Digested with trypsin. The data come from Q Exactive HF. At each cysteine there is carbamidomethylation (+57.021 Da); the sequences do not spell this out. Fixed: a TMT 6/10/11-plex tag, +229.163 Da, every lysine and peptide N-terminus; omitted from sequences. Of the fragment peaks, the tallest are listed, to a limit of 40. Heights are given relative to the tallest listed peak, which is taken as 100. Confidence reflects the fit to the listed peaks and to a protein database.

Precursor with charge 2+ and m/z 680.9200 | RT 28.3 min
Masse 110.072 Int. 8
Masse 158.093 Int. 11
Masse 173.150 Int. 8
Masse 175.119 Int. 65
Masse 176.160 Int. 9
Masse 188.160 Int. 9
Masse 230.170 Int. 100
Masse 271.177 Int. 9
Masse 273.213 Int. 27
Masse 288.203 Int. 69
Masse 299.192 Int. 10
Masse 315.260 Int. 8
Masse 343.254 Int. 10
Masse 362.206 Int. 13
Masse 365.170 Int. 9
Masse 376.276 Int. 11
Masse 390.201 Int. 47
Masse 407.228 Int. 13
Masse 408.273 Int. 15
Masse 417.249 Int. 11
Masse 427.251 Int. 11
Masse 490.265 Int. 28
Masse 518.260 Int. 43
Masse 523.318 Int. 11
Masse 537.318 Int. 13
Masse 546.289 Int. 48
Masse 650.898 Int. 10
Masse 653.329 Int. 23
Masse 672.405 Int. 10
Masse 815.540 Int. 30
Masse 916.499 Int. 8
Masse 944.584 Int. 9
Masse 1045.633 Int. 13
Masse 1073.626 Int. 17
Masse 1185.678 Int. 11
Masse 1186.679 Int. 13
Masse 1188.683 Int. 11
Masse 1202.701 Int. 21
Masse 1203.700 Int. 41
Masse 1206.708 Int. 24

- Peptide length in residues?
  A total of 7 residues.

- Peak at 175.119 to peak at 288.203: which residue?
  Gap: 113.084 | Match: leucine or isoleucine (L/I) | Residue mass: 113.084

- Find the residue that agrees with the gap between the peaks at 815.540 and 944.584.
  Delta = 129.044; match: glutamate (E) (residue mass 129.043).

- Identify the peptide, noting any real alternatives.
  LKDEEIR
Chance of being right: 90%

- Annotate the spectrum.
  y1+	175.119
y2+	288.203
y3+	417.249
y4+	546.289
b1+	343.254
b3+	815.540
b4+	944.584
b5+	1073.626
b5++	537.318
y1-NH3+	158.093
y2-NH3+	271.177
a1+	315.260
a5+	1045.633
parent-NH3++	672.405
whole tag	230.170

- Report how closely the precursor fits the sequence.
  The calculated value is m/z 680.9137, and the resulting error is +9.3 ppm.

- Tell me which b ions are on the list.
  b1, b3, b4 and b5.

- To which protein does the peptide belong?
  Cullin-2 (Cul2, Q9D4H8), residues 243 to 249.

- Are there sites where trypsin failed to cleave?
  1 (after K2).